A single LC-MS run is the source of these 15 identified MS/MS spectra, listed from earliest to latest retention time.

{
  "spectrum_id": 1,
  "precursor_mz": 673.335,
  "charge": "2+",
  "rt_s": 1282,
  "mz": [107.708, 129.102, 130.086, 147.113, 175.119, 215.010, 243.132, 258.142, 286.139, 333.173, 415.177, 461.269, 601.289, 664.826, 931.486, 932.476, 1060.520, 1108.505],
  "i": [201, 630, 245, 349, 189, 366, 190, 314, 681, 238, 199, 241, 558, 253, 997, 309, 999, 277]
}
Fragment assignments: 1060.520 is y9, 931.486 is y8, 286.139 is b3, 129.102 is y1-H2O, 147.113 is y1, 258.142 is a3, 664.826 is p-NH3++, 130.086 is y1-NH3, 461.269 is y4, 333.173 is y3, 415.177 is b4, 243.132 is int. IE
Best candidate: DGIELQNDKGEK (90%)
Protein's organism: Nasonia vitripennis

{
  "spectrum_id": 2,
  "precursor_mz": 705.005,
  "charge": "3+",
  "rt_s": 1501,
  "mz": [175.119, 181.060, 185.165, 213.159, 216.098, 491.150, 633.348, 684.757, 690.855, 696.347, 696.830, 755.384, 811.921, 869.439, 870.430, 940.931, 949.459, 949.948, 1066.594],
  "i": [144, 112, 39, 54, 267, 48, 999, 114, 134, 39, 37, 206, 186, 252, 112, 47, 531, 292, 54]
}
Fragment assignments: 633.348 is y10++, 949.459 is y15++, 216.098 is b2, 869.439 is y14++, 755.384 is y12++, 811.921 is y13++, 175.119 is y1, 690.855 is y11++, 491.150 is b4, 940.931 is y15-NH3++
Best candidate: SQC[Carbamidomethyl]DLEDPC[Carbamidomethyl]NRPIPQKR (90%)
Protein's organism: Nasonia vitripennis

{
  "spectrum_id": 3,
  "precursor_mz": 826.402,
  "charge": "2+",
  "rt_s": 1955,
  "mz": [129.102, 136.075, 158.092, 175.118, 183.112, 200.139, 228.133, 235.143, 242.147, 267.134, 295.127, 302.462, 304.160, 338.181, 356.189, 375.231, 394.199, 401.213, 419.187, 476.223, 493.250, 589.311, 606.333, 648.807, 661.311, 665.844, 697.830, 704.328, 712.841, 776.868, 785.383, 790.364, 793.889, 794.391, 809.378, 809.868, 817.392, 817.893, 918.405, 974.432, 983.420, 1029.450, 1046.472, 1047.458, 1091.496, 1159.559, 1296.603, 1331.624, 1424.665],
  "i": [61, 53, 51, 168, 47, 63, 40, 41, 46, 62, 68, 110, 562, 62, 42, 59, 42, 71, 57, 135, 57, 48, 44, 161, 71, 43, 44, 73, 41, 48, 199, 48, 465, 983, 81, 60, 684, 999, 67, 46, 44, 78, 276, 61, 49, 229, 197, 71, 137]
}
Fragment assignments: 817.893 is p-NH3++, 817.392 is p-H2O++, 304.160 is y2, 1046.472 is y8, 1159.559 is y9, 1296.603 is y10, 175.118 is y1, 648.807 is y10++, 1424.665 is y11, 476.223 is b4-NH3, 1029.450 is y8-NH3, 704.328 is y11-NH3++, 661.311 is y5, 1331.624 is b11-NH3, 918.405 is y7, 200.139 is a2, 338.181 is b3-H2O, 493.250 is b4, 419.187 is y3, 158.092 is y1-NH3, 790.364 is y6, 589.311 is b5-NH3, 242.147 is int. LQ, 606.333 is b5, 356.189 is b3, 712.841 is y11++, 228.133 is b2
Best candidate: QVQHLQQELEDER (99%)

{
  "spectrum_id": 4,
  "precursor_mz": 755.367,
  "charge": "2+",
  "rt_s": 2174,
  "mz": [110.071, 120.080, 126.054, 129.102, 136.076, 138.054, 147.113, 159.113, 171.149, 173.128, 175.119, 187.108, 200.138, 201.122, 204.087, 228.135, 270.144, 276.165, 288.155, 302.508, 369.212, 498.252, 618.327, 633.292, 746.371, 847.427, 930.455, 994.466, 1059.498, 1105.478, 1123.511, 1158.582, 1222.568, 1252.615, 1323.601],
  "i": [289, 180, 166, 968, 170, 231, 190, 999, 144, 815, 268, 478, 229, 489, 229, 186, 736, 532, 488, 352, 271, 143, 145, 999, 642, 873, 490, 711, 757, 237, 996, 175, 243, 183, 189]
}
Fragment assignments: 159.113 is a2, 633.292 is y5, 1123.511 is y9, 847.427 is y7, 173.128 is int. VT-CO, 270.144 is b3-H2O, 994.466 is y8, 746.371 is y6, 276.165 is y2, 201.122 is int. VT, 288.155 is b3, 187.108 is b2, 369.212 is b4-H2O, 175.119 is y1, 1222.568 is y10, 1105.478 is y9-H2O, 200.138 is int. IN-CO, 1323.601 is y11, 228.135 is int. IN, 498.252 is b5-H2O
Best candidate: SVTVEM[Oxidation]TINNETR (99%)

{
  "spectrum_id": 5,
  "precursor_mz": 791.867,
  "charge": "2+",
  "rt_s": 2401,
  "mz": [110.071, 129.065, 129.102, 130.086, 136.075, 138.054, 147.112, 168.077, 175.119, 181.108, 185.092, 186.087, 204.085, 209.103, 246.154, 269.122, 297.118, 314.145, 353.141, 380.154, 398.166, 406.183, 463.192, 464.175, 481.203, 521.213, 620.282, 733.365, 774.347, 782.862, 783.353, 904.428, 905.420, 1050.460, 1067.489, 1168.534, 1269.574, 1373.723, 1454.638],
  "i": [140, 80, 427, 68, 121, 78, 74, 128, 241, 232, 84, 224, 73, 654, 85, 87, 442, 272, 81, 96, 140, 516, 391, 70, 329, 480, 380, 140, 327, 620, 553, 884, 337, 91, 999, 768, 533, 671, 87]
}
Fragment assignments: 1067.489 is y9, 904.428 is y8, 1168.534 is y10, 782.862 is p-H2O++, 783.353 is p-NH3++, 1269.574 is y11, 406.183 is y3, 521.213 is y4, 297.118 is b3-NH3, 620.282 is y5, 314.145 is b3, 175.119 is y1, 186.087 is b2, 733.365 is y6, 398.166 is b4-NH3, 168.077 is b2-H2O, 136.075 is Imm-Y, 1050.460 is y9-NH3, 246.154 is y2
Best candidate: QGQTTYNGLVDC[Carbamidomethyl]AR (99%)

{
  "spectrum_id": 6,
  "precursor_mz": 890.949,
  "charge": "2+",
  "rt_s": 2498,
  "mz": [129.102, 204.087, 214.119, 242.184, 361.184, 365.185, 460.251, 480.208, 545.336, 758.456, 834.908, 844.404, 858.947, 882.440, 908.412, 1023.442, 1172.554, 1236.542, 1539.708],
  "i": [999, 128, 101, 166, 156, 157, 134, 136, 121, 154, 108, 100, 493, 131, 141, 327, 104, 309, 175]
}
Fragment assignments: 129.102 is y1-H2O, 858.947 is p-CH4SO++, 1023.442 is y9, 1236.542 is y11, 1539.708 is y14, 242.184 is b2, 365.185 is y3, 361.184 is int. FVN, 758.456 is b7, 908.412 is y8, 480.208 is y4, 460.251 is int. FVNV, 882.440 is p-NH3++, 545.336 is b5, 1172.554 is y11-CH4SO, 214.119 is int. VN
Best candidate: LKGFVNVDTNNVDAM[Oxidation]K (90%)
Protein's organism: Nasonia vitripennis

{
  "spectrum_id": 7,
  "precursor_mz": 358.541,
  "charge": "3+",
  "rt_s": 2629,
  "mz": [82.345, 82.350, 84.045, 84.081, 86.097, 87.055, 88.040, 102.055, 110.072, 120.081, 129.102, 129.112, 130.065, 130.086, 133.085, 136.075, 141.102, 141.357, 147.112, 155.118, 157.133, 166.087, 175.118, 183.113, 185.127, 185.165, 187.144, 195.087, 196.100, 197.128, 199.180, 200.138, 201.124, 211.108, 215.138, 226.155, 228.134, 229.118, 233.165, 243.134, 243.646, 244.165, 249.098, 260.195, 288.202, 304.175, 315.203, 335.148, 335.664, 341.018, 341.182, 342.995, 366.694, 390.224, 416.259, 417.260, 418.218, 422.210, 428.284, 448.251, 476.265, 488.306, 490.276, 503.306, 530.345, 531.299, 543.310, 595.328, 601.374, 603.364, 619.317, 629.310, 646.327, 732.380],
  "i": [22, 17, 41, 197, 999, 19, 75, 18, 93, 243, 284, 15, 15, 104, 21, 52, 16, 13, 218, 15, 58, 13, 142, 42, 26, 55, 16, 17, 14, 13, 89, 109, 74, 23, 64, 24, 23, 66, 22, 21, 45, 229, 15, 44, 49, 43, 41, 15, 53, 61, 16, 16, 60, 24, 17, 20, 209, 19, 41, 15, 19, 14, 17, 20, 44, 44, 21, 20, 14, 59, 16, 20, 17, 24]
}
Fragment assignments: 86.097 is Imm-L/I, 129.102 is y1-H2O, 120.081 is Imm-F, 244.165 is y2, 147.112 is y1, 418.218 is b3, 84.081 is Imm-K-NH3, 200.138 is int. NI-CO, 130.086 is y1-NH3, 88.040 is Imm-D, 201.124 is int. ID-CO, 229.118 is int. ID, 157.133 is int. LA-CO, 531.299 is b4, 304.175 is b2, 428.284 is y4, 315.203 is y3, 185.127 is int. LA, 390.224 is a3, 226.155 is y2-H2O, 228.134 is int. NI, 543.310 is y5, 503.306 is a4, 87.055 is Imm-N, 646.327 is b5, 129.112 is a1
Best candidate: RFNIDLAPK (99%)
Protein's organism: Nasonia vitripennis

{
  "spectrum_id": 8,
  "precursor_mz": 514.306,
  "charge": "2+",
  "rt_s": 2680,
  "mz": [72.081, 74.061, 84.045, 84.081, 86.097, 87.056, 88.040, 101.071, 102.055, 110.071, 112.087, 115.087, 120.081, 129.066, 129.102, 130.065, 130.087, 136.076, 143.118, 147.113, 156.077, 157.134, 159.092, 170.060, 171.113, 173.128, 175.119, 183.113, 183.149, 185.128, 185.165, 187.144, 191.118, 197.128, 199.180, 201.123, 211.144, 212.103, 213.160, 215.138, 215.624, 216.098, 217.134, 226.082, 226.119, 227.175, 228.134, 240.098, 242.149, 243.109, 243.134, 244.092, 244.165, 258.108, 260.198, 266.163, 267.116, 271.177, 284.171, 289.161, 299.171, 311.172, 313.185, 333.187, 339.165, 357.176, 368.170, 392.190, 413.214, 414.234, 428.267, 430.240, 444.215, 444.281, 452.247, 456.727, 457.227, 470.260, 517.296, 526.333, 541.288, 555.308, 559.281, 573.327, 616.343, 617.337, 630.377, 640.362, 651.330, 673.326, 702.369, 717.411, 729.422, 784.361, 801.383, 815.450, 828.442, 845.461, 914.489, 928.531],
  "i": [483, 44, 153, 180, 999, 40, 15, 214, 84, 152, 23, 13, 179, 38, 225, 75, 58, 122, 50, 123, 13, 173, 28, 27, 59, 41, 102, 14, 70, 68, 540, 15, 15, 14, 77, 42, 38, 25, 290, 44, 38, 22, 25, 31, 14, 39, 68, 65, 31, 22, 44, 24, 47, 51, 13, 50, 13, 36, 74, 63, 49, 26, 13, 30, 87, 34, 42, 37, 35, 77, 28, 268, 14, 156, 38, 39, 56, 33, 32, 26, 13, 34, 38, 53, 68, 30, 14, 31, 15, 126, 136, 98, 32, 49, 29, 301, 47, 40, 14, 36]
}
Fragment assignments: 86.097 is Imm-L/I, 185.165 is a2, 72.081 is Imm-V, 815.450 is y7, 213.160 is b2, 129.102 is y1-H2O, 84.081 is Imm-K-NH3, 444.281 is y4, 84.045 is Imm-E-H2O, 702.369 is y6, 147.113 is y1, 102.055 is Imm-E, 130.087 is y1-NH3, 573.327 is y5, 74.061 is Imm-T, 928.531 is y8, 555.308 is y5-H2O
Best candidate: VLLEEPTVK (99%)
Protein's organism: Nasonia vitripennis
Likely also present: EQVLVAVQNEPSAR/3 at m/z 513.94, with 175.119 is y1, 258.108 is b2, 333.187 is y3, 357.176 is b3, 430.240 is y4, 470.260 is b4, 559.281 is y5, 640.362 is b6, 673.326 is y6, 801.383 is y7

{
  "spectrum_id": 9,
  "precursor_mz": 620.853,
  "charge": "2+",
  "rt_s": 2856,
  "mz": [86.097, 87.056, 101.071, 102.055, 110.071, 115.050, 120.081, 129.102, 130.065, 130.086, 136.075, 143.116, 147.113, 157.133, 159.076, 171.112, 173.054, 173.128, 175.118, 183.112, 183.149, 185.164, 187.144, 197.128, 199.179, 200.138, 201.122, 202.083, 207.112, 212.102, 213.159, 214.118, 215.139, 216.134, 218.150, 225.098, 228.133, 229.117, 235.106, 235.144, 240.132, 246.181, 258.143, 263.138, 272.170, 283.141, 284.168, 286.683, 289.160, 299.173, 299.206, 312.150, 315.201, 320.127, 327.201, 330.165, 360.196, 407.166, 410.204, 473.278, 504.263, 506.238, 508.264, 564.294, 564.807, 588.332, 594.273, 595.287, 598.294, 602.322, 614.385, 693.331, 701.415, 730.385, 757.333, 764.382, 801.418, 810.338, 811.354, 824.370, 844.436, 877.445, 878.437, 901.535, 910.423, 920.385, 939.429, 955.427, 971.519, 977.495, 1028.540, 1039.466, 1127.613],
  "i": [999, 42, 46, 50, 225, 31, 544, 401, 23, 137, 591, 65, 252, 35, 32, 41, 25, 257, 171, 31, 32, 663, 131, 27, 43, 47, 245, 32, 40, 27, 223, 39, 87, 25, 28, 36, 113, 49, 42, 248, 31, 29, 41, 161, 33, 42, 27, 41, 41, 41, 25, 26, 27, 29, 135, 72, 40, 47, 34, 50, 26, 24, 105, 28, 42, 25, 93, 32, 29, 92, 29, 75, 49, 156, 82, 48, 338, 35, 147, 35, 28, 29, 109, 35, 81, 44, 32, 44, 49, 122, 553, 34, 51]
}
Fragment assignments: 86.097 is Imm-L/I, 185.164 is a2, 1028.540 is y10, 801.418 is y7, 213.159 is b2, 175.118 is y1, 730.385 is y6, 327.201 is b4, 228.133 is int. GGI, 602.322 is y5, 1127.613 is y11, 102.055 is Imm-E, 473.278 is y4, 971.519 is y9, 101.071 is Imm-Q, 87.056 is Imm-N, 299.173 is int. INA, 360.196 is y3, 214.118 is int. VGG, 299.206 is a4
Best candidate: IVGGIAQEINAR (99%)
Protein's organism: Nasonia vitripennis

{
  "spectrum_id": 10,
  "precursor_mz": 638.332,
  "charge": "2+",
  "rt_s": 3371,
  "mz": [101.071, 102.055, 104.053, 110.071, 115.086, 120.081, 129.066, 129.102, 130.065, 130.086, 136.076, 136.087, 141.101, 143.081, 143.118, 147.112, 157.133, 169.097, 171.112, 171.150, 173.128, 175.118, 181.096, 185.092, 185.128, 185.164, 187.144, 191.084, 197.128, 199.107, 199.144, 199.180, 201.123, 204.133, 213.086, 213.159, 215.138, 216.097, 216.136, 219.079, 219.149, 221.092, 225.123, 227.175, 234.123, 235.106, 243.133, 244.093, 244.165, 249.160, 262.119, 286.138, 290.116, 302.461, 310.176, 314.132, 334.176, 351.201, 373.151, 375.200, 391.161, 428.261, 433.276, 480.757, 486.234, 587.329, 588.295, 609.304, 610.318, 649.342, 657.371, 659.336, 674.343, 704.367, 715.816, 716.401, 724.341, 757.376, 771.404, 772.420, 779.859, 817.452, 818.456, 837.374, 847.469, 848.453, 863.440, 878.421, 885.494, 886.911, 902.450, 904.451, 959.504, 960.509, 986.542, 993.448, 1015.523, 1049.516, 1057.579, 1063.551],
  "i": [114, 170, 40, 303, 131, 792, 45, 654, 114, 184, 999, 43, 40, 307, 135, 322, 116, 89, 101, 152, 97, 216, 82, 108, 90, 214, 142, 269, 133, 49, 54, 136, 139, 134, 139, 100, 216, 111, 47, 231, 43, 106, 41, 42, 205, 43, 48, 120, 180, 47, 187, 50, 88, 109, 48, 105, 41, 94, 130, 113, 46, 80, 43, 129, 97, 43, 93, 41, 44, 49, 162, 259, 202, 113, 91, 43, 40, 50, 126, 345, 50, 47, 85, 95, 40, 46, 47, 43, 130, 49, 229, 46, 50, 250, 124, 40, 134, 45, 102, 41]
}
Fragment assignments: 129.102 is y1-H2O, 772.420 is y7, 147.112 is y1, 191.084 is a2, 659.336 is y6, 219.079 is b2, 262.119 is a3, 130.086 is y1-NH3, 244.165 is y2, 102.055 is Imm-E, 885.494 is y8, 373.151 is b4-H2O, 986.542 is y9, 1057.579 is y10, 486.234 is b5-H2O, 588.295 is y5, 290.116 is b3, 391.161 is b4, 104.053 is Imm-M
Best candidate: SMATILAENTPK (99%)

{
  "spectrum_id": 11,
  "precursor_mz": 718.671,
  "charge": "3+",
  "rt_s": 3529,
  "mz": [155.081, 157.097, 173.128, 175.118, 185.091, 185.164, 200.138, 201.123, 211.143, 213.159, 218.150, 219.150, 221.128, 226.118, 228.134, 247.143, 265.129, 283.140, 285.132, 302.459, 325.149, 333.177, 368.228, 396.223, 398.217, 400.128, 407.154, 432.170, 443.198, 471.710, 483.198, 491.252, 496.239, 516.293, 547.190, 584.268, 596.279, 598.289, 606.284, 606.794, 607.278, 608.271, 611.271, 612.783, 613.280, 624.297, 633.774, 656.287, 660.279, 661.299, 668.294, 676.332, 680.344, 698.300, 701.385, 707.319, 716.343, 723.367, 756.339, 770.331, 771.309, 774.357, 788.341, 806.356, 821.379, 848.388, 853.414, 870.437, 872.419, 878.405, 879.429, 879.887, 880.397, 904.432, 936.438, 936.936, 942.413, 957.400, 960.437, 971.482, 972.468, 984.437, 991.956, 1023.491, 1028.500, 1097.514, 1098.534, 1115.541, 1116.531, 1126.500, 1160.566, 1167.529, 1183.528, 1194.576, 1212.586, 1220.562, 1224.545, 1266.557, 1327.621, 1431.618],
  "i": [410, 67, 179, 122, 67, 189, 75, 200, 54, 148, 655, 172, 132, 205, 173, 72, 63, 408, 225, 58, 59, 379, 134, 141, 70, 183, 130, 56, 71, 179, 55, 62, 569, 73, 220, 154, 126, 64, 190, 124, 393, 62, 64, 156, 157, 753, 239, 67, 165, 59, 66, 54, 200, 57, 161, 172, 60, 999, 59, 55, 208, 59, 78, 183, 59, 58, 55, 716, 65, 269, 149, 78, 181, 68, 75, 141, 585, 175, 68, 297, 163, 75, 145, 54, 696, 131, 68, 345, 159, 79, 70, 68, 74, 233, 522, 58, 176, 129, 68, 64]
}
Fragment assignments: 723.367 is y6, 624.297 is y5, 870.437 is y7, 1028.500 is y9, 218.150 is y2, 942.413 is b8, 496.239 is y4, 1212.586 is y11, 155.081 is b2, 283.140 is b3, 607.278 is y5-NH3, 333.177 is y3, 1115.541 is y10, 971.482 is y8, 633.774 is b12-H2O++, 1194.576 is y11-H2O, 285.132 is int. FH, 226.118 is int. PQ, 201.123 is y2-NH3, 680.344 is b6, 606.284 is y5-H2O, 400.128 is int. HM[Oxidation]D, 806.356 is y14++, 471.710 is b8++, 228.134 is int. VQ, 707.319 is b13-H2O++, 219.150 is int. FV-CO, 991.956 is y17-NH3++, 396.223 is b4, 936.936 is y16++ iso1, 368.228 is a4, 1097.514 is y10-H2O, 407.154 is int. QYD, 1266.557 is b12-H2O, 606.794 is y11++, 1126.500 is b10, 879.887 is y15++, 936.438 is y16++, 200.138 is y2-H2O, 1183.528 is b11, 247.143 is int. FV, 398.217 is int. LFH, 904.432 is y16-CH4SO++, 1327.621 is y12, 185.091 is int. PS, 157.097 is int. PS-CO, 598.289 is y11-NH3++, 1431.618 is b13, 265.129 is b3-H2O, 821.379 is b15-NH3++, 774.357 is y14-CH4SO++, 1220.562 is b12-CH4SO, 432.170 is int. FHM[Oxidation], 853.414 is y7-NH3
Best candidate: GPQLFHM[Oxidation]DPSGTFVQYDAK (99%)
Protein's organism: Nasonia vitripennis

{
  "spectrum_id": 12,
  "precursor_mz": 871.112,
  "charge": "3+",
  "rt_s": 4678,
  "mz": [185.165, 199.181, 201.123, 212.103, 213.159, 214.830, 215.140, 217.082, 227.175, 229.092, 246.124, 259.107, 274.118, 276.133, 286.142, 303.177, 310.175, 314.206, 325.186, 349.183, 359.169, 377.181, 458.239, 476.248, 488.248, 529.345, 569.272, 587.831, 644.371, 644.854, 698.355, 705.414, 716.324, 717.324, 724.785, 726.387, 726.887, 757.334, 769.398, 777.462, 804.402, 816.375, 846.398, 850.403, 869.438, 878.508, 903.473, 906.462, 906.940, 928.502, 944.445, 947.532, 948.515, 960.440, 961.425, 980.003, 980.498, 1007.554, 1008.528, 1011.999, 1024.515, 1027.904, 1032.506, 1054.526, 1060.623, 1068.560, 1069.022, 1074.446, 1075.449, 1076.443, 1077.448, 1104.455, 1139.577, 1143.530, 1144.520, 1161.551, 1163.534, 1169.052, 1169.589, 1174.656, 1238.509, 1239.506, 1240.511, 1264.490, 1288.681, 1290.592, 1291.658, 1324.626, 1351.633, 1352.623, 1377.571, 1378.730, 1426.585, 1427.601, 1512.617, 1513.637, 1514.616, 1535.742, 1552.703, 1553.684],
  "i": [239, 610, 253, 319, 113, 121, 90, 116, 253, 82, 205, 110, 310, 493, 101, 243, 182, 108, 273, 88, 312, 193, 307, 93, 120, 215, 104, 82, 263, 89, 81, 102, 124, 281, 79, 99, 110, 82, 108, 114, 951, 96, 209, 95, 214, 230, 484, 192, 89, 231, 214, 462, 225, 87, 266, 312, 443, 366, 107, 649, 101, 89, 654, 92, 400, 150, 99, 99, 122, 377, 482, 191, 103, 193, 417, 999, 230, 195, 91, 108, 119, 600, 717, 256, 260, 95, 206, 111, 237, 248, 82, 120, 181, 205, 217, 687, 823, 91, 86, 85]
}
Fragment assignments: 1011.999 is y18++, 276.133 is b2, 980.498 is y18-CH4SO++ iso1, 980.003 is y18-CH4SO++, 359.169 is b3-H2O, 458.239 is b4-H2O, 1351.633 is y12, 377.181 is b3, 906.462 is y8, 259.107 is b2-NH3, 769.398 is y7, 476.248 is b4, 1535.742 is y14, 349.183 is a3
Best candidate: FQTVIPNIYAIGDC[Carbamidomethyl]IHGPM[Oxidation]LAHK (90%)
Protein's organism: Nasonia vitripennis

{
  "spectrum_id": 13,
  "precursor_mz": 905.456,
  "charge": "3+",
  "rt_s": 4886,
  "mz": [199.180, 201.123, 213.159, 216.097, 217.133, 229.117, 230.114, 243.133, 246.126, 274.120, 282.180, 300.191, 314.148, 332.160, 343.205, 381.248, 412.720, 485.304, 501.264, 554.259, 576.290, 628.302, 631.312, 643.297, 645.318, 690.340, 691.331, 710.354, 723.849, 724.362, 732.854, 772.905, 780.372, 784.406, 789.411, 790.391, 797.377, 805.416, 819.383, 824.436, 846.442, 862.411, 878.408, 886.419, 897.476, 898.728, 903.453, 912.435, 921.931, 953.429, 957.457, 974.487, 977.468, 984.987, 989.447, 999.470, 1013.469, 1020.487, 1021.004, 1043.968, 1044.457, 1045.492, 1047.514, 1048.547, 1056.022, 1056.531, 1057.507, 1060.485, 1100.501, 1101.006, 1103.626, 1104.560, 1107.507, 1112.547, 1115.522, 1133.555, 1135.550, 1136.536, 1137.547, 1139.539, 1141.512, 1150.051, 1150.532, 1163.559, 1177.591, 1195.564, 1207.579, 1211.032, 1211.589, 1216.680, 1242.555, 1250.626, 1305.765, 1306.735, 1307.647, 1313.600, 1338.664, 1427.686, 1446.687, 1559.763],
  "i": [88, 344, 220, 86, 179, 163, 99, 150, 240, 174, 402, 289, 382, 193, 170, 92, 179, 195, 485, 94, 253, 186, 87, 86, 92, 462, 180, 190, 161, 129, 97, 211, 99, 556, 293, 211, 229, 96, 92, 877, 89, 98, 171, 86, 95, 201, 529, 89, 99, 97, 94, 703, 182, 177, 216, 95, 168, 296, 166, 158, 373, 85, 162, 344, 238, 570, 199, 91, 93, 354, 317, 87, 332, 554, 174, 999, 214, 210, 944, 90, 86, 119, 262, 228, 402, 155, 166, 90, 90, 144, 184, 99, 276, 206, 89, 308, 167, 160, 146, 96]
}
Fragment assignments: 1133.555 is b11, 1137.547 is y10, 974.487 is y9, 903.453 is y8, 690.340 is y6, 282.180 is int. APL, 314.148 is int. PFS-H2O, 1020.487 is b10, 789.411 is y7, 576.290 is y5, 332.160 is int. PFS, 723.849 is b14-H2O++, 1446.687 is b14-H2O, 1250.626 is y11, 862.411 is b16-NH3++, 732.854 is b14++, 1559.763 is b15-H2O, 957.457 is y9-NH3, 886.419 is y8-NH3
Best candidate: SAPLIDGHNDLPFSLYANVNNDLSK (90%)
Protein's organism: Nasonia vitripennis

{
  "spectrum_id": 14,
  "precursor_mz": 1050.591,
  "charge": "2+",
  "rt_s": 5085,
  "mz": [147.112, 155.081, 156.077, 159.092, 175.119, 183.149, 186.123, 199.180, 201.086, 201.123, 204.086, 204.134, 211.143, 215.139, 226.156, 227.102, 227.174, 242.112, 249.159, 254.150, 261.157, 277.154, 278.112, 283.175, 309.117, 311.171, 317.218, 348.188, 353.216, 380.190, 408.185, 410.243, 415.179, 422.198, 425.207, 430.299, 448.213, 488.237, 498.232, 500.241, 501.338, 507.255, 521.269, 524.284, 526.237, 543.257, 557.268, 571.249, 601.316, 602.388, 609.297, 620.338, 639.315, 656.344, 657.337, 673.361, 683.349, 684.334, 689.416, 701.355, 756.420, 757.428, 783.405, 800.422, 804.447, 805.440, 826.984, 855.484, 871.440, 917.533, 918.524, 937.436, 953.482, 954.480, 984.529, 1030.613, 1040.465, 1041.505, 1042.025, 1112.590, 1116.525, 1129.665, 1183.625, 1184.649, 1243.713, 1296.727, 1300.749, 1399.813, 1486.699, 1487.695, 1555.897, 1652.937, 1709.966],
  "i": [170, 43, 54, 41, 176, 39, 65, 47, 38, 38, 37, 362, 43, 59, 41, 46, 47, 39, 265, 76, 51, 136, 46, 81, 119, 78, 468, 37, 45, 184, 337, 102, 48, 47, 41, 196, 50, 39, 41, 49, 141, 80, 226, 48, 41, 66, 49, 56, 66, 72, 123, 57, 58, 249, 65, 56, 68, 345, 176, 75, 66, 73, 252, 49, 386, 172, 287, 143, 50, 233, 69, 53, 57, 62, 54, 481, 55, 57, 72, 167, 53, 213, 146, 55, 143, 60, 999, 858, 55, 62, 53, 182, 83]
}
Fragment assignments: 1300.749 is y13, 1399.813 is y14, 1030.613 is y10, 317.218 is y3, 804.447 is y8, 204.134 is y2, 684.334 is b7-NH3, 826.984 is y17++, 249.159 is a2, 783.405 is b8-NH3, 917.533 is y9, 1129.665 is y11, 430.299 is y4, 1652.937 is y17, 689.416 is y7, 147.112 is y1, 1183.625 is b12, 1243.713 is y12, 855.484 is y18++, 501.338 is y5, 277.154 is b2, 1709.966 is y18, 311.171 is int. GPGV, 254.150 is int. PGV, 701.355 is b7, 602.388 is y6, 683.349 is b7-H2O, 186.123 is y2-H2O, 954.480 is b10-NH3, 1296.727 is b13, 953.482 is b10-H2O, 673.361 is a7, 1555.897 is y16, 448.213 is b4, 800.422 is b8, 524.284 is int. PGVVGN, 199.180 is int. LI-CO, 227.174 is int. LI, 278.112 is int. YN, 353.216 is int. PGVV, 155.081 is int. GP
Best candidate: LYNGPGVVGNVLIDSTAIIGK (99%)

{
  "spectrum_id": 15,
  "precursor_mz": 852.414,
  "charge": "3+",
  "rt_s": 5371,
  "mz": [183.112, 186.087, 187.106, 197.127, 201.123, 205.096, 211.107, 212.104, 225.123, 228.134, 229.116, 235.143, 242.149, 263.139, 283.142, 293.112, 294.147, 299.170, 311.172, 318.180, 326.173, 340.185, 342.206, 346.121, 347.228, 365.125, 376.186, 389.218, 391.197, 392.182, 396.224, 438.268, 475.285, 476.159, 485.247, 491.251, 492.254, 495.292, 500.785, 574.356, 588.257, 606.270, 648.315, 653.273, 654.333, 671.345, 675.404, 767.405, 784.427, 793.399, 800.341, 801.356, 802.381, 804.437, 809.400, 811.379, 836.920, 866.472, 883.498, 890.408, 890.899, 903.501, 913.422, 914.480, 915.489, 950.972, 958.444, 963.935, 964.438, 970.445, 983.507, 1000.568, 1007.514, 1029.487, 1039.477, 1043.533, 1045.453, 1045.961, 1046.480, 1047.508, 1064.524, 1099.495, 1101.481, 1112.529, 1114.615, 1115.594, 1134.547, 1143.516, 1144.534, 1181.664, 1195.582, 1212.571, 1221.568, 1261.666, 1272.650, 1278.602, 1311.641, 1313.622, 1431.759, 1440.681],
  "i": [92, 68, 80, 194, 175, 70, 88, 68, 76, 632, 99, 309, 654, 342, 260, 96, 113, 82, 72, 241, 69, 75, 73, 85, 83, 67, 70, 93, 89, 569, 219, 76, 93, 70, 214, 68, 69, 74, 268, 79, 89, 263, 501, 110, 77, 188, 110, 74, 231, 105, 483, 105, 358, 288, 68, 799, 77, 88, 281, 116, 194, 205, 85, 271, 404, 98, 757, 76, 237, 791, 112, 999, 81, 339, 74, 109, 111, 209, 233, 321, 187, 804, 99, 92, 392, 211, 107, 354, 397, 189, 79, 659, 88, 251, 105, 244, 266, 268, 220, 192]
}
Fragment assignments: 915.489 is b8, 802.381 is b7, 1047.508 is y8, 606.270 is b5, 1278.602 is y11, 294.147 is y2, 1043.533 is b9, 1134.547 is y9, 588.257 is b5-H2O, 1221.568 is y10, 346.121 is b3, 476.159 is b4-NH3
Best candidate: QC[Carbamidomethyl]GFIPVLQSFGSSPLELWDM[Oxidation]K (90%)
Protein's organism: Nasonia vitripennis
Likely also present: VYEVLEGIFTDMMR/2 at m/z 851.91, with 263.139 is b2, 392.182 is b3, 491.251 is b4, 653.273 is y5, 800.341 is y6, 913.422 is y7, 970.445 is y8, 1099.495 is y9, 1212.571 is y10, 1311.641 is y11, 1440.681 is y12

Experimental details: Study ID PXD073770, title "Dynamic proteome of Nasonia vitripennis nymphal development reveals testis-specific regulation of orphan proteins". Material from Nasonia vitripennis was analysed. Proteolysis: trypsin. Data were collected on Q Exactive HF.